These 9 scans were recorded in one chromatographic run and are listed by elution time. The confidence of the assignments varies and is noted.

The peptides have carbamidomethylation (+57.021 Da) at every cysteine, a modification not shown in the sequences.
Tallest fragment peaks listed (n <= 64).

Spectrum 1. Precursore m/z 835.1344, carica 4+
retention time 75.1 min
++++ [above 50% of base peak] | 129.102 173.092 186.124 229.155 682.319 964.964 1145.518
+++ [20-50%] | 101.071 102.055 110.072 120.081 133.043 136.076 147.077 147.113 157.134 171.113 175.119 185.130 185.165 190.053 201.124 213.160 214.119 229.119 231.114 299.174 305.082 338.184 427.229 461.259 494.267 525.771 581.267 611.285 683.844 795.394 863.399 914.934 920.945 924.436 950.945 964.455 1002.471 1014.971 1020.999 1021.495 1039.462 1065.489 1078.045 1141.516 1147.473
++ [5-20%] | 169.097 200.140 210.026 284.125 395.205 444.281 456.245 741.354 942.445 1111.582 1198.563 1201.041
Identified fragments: [(175.119, "y1"), (338.184, "y2"), (581.267, "y4"), (682.319, "y5"), (795.394, "y6"), (924.436, "y7"), (1039.462, "y8"), (185.130, "b2"), (299.174, "b3"), (157.134, "a2"), (101.071, "imm Q"), (102.055, "imm E"), (136.076, "imm Y")]
Leading candidate: LANLANDRIAIEDQEDDGDQTDELTNEYR with an M+1 precursor
Confidence in the match: 85%
Modified residues: none

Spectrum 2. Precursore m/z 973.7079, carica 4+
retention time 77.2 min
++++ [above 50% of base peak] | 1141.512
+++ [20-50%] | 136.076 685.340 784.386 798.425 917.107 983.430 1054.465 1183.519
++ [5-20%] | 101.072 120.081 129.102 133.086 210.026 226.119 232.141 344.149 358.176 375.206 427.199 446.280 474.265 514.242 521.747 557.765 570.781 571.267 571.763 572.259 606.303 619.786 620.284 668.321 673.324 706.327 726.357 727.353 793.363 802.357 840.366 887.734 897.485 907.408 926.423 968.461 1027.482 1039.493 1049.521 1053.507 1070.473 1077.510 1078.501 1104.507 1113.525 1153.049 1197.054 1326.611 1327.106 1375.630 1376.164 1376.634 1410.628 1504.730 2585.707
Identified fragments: [(232.141, "y2"), (706.327, "y6"), (926.423, "y8"), (983.430, "y9"), (1054.465, "y10"), (1183.519, "y11"), (1410.628, "y13"), (1153.049, "y21^2"), (1326.611, "y24^2"), (917.107, "y25^3"), (907.408, "b8"), (1070.473, "b9"), (1141.512, "b10"), (571.267, "b10^2"), (619.786, "b11^2"), (668.321, "b12^2"), (793.363, "b14^2"), (572.259, "b5-H2O"), (1077.510, "b10-CH4SO"), (1113.525, "a10"), (226.119, "int. PQ"), (358.176, "int. PPY"), (673.324, "int. PPYSVE"), (101.072, "imm Q"), (136.076, "imm Y"), (571.763, "b10^2 M+1"), (620.284, "b11^2 M+1"), (1327.106, "y24^2 M+1")]
Leading candidate: TM(+15.99)GQRPYGYAPPYSVEEPQLAQNIEAGGYSSYHGR with an M+2 precursor
Confidence in the match: 75%
Runners-up: TM(+15.99)GQRPYGYAPPYSVEEPQLAQN(+0.98)IEAGGYSSYHGR with an M+1 precursor [5%]

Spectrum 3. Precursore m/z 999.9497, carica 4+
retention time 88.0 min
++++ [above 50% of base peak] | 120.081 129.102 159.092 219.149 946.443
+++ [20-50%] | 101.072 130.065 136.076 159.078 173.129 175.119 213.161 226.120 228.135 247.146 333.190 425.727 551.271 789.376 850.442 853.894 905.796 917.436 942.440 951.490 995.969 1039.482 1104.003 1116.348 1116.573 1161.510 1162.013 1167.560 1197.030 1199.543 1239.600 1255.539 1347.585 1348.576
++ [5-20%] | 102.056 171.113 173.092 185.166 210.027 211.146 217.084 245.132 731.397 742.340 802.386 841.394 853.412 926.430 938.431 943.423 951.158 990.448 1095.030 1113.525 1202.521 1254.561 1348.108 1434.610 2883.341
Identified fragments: [(175.119, "y1"), (333.190, "y3"), (853.412, "y15^2"), (946.443, "y16^2"), (995.969, "y17^2"), (1039.482, "y18^2"), (1104.003, "y19^2"), (1161.510, "y20^2"), (1197.030, "y21^2"), (1254.561, "y22^2"), (1347.585, "y24^2"), (247.146, "b2"), (841.394, "b7"), (942.440, "b8"), (1199.543, "b10"), (219.149, "a2"), (101.072, "imm Q"), (102.056, "imm E"), (120.081, "imm F"), (159.092, "imm W"), (1162.013, "y20^2 M+1")]
Leading candidate: VFGKDFM(+15.99)TWATGEDADESVWEDAEDSLEEQKVASR with an M+3 precursor
Confidence in the match: 90%
Modified residues: oxidation on M7

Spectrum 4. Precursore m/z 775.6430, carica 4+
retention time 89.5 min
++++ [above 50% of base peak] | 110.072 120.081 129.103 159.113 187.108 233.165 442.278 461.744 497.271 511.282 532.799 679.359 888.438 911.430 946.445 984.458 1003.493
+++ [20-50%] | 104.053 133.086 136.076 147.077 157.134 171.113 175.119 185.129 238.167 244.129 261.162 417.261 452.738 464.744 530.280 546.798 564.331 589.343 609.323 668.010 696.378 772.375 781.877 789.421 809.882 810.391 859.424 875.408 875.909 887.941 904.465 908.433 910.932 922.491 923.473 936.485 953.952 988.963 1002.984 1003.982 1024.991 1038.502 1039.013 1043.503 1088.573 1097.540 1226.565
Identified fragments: [(175.119, "y1"), (609.323, "y4"), (772.375, "y5"), (984.458, "y7"), (1097.540, "y8"), (1226.565, "y9"), (809.882, "y13^2"), (875.408, "y14^2"), (910.932, "y15^2"), (946.445, "y16^2"), (1002.984, "y17^2"), (1038.502, "y18^2"), (417.261, "b3"), (564.331, "b4"), (679.359, "b5"), (922.491, "b7"), (461.744, "b7^2"), (511.282, "b8^2"), (546.798, "b9^2"), (904.465, "b7-H2O"), (452.738, "b7-H2O^2"), (157.134, "int. AI-CO"), (171.113, "int. VA"), (185.129, "int. AI"), (233.165, "int. FI-CO"), (244.129, "int. DK"), (261.162, "int. FI"), (104.053, "imm M"), (110.072, "imm H"), (120.081, "imm F"), (136.076, "imm Y"), (810.391, "y13^2 M+1"), (875.909, "y14^2 M+1"), (911.430, "y15^2 M+1"), (1003.493, "y17^2 M+1"), (1039.013, "y18^2 M+1")]
Leading candidate: RFIFDKDVAIAAMGPTHELPDYTWFR with an M+3 precursor
Confidence in the match: 99%
Modified residues: none

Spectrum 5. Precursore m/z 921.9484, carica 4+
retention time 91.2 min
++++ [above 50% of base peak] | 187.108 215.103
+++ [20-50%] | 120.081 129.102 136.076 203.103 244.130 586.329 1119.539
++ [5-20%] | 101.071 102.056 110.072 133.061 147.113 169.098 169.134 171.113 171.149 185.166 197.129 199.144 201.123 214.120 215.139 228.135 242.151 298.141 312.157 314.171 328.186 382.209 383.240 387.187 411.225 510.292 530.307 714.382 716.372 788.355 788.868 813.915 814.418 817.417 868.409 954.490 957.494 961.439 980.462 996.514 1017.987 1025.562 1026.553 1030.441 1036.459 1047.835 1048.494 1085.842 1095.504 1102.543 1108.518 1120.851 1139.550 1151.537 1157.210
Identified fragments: [(147.113, "y1"), (383.240, "y3"), (530.307, "y4"), (716.372, "y6"), (817.417, "y7"), (1095.504, "y9"), (788.355, "y13^2"), (961.439, "y16^2"), (1017.987, "y17^2"), (1085.842, "y27^3"), (1119.539, "y28^3"), (1157.210, "y29^3"), (215.103, "b2"), (328.186, "b3"), (129.102, "y1-H2O"), (314.171, "y5-H2O^2"), (411.225, "b4-H2O"), (187.108, "a2"), (197.129, "int. IT-H2O"), (201.123, "int. LS"), (215.139, "int. IT"), (102.056, "imm E"), (110.072, "imm H"), (120.081, "imm F"), (136.076, "imm Y")]
Leading candidate: DVITDSCLIKEFDLLSMKHEDVDYTADFHVK with an M+1 precursor
Confidence in the match: 90%
Modified residues: only the fixed ones

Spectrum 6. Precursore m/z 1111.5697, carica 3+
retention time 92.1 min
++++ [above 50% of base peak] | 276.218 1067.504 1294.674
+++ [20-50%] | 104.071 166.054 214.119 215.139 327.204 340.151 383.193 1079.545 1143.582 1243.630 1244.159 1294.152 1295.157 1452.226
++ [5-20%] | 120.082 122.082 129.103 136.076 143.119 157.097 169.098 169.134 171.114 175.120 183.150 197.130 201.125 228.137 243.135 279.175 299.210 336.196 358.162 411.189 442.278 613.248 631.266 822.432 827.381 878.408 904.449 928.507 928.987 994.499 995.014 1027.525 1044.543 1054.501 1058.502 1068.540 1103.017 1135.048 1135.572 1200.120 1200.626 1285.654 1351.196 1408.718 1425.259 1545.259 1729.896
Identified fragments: [(175.120, "y1"), (822.432, "y13^2"), (928.987, "y15^2"), (994.499, "y16^2"), (1079.545, "y18^2"), (1200.626, "y20^2"), (1244.159, "y21^2"), (1294.674, "y22^2"), (1351.196, "y23^2"), (1408.718, "y24^2"), (1452.226, "y25^2"), (1545.259, "y27^2"), (243.135, "b2"), (358.162, "b3"), (631.266, "b6"), (1135.572, "y19-NH3^2"), (1285.654, "y22-H2O^2"), (340.151, "b3-H2O"), (411.189, "b4-H2O"), (613.248, "b6-H2O"), (827.381, "b8-H2O"), (215.139, "a2")]
Leading candidate: EIDASDLTSLQ(+0.98)AVMNVDEERLVLEKEVER with an M+1 precursor
Confidence in the match: 50%
Runners-up: EIDASDLTSLQAVMNVDEERLVLEKEVER with an M+2 precursor [40%]

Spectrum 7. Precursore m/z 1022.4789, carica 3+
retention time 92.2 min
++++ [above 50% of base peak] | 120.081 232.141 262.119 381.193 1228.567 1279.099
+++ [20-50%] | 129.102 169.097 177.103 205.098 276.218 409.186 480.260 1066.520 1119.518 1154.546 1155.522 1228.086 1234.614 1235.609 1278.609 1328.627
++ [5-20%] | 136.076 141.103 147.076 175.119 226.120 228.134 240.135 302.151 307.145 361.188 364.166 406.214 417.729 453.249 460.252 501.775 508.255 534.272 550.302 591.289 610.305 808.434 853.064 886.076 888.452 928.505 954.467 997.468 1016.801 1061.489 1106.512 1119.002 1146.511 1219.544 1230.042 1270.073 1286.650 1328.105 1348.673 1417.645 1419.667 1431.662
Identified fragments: [(175.119, "y1"), (232.141, "y2"), (460.252, "y4"), (888.452, "y8"), (1106.512, "y10"), (1348.673, "y12"), (1419.667, "y13"), (1061.489, "y19^2"), (1119.002, "y20^2"), (1154.546, "y21^2"), (1228.086, "y22^2"), (1278.609, "y23^2"), (1328.105, "y24^2"), (205.098, "b2"), (262.119, "b3"), (409.186, "b4"), (508.255, "b5"), (1219.544, "y22-NH3^2"), (1270.073, "y23-NH3^2"), (591.289, "b6-H2O"), (177.103, "a2"), (381.193, "a4"), (480.260, "a5"), (120.081, "imm F")]
Leading candidate: GFGFVTFADENAMKEAIESMNGKELDGR with an M+2 precursor
Confidence in the match: 90%
Runners-up: GFGFVTFADEN(+0.98)AMKEAIESMNGKELDGR with an M+1 precursor [5%]
Modified residues: none

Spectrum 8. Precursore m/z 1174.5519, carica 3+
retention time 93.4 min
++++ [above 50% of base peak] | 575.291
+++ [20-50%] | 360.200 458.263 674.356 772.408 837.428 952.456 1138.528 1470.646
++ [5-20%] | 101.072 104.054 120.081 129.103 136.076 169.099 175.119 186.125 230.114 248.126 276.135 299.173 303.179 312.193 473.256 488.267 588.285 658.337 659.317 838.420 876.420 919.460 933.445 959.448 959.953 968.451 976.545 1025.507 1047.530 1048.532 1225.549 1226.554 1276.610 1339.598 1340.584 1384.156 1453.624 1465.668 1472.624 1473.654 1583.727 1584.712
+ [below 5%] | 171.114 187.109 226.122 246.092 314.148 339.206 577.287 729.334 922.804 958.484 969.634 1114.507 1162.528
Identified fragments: [(175.119, "y1"), (303.179, "y2"), (360.200, "y3"), (575.291, "y5"), (674.356, "y6"), (837.428, "y7"), (952.456, "y8"), (1138.528, "y9"), (1225.549, "y10"), (1339.598, "y11"), (1470.646, "y12"), (1583.727, "y13"), (186.125, "b2"), (473.256, "b5"), (588.285, "b6"), (659.317, "b7"), (772.408, "b8"), (919.460, "b9"), (1047.530, "b10"), (968.451, "b20^2"), (1453.624, "y12-NH3"), (169.099, "b2-NH3"), (226.122, "b3-NH3"), (658.337, "b14-H2O^2"), (959.448, "b20-H2O^2"), (959.953, "b20-NH3^2"), (187.109, "int. VS"), (230.114, "int. TQ"), (246.092, "int. MN"), (276.135, "int. FQ"), (299.173, "int. NAI"), (314.148, "int. QNA"), (101.072, "imm Q"), (104.054, "imm M"), (120.081, "imm F"), (136.076, "imm Y"), (1048.532, "b10 M+1"), (1226.554, "y10 M+1")]
Leading candidate: GKGMVDALFQGATGMGTQNAIMNSWDYVSQGQR with an M+3 precursor
Confidence in the match: 98%
Modified residues: none

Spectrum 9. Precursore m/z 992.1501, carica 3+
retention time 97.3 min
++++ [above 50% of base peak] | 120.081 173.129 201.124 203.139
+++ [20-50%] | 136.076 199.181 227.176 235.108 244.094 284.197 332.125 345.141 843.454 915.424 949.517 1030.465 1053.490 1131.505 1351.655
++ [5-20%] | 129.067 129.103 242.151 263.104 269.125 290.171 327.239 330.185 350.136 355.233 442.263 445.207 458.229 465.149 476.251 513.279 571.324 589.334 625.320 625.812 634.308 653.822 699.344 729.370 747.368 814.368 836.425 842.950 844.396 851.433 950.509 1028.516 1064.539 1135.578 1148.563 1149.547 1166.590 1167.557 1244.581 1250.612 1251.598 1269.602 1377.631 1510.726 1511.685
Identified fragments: [(203.139, "y2"), (290.171, "y3"), (836.425, "y8"), (949.517, "y9"), (1064.539, "y10"), (1135.578, "y11"), (1250.612, "y12"), (625.812, "y12^2"), (1351.655, "y13"), (227.176, "b2"), (284.197, "b3"), (355.233, "b4"), (442.263, "b5"), (589.334, "b6"), (851.433, "b8"), (1053.490, "b10"), (1166.590, "b11"), (1510.726, "b15"), (1269.602, "b25^2"), (571.324, "b6-H2O"), (1148.563, "b11-H2O"), (1167.557, "b23-H2O^2"), (1377.631, "b27-H2O^2"), (199.181, "a2"), (327.239, "a4"), (129.067, "int. GA"), (173.129, "int. SL-CO"), (201.124, "int. SL"), (235.108, "int. SF"), (242.151, "int. LGA"), (244.094, "int. GAD"), (263.104, "int. FD"), (332.125, "int. FDS-H2O"), (345.141, "int. TGAD"), (350.136, "int. FDS"), (120.081, "imm F")]
Leading candidate: LLGASFFDSDLTGADLTDADLRGADFSLA
Confidence in the match: 99%
Modified residues: none
Precursor mass error: +1.4 ppm

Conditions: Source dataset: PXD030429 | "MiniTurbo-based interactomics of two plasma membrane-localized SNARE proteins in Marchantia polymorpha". Organism(s): Marchantia polymorpha. Streptavidin or Myc-Trap pulldown, on-bead trypsin digestion, stage-tip desalting; nanoLC C18 (EASY-nLC) coupled to Q Exactive (Plus), DDA Top10/Top15 HCD. Protein cleavage by trypsin. Spectra were recorded on Q Exactive using HCD fragmentation.